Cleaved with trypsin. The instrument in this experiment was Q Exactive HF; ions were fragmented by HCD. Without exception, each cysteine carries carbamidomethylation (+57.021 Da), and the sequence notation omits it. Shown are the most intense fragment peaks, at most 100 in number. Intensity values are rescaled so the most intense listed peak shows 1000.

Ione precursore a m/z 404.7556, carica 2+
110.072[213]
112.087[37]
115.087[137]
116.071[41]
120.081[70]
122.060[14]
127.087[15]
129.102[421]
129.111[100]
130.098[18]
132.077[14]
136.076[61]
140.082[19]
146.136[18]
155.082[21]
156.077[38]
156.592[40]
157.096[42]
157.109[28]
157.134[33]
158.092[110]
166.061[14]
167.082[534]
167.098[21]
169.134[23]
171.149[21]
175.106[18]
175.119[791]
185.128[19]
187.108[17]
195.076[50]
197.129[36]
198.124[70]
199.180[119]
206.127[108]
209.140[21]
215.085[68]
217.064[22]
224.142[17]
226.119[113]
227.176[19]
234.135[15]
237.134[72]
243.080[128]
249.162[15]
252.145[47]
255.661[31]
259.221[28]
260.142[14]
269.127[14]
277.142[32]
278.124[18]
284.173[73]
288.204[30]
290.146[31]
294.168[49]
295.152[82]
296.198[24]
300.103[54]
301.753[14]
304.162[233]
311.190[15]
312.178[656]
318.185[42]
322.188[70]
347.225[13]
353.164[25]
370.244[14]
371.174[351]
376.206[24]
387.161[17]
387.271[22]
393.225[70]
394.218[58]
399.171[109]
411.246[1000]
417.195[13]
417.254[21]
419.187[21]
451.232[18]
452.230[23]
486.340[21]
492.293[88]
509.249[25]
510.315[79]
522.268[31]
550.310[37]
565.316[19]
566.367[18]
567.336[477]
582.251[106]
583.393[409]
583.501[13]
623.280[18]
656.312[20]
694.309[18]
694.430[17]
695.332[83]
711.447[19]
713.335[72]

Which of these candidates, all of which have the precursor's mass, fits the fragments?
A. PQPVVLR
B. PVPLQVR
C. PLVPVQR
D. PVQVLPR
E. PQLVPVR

A
Matches among the b and y ions: 7 for A, 3 for B, 2 for C, 3 for D and 4 for E.

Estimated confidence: 99%
Assignments: y1 = 175.119 | y5 = 583.393 | b2 = 226.119 | y1-NH3 = 158.092 | a2 = 198.124 | immonium R-NH3 = 112.087 | y2 = 288.204 | y1-H2O = 157.109 | y3 = 387.271 | y4 = 486.340 | y6 = 711.447 | y5-NH3 = 566.367 | y6-NH3 = 694.430 | y3-NH3 = 370.244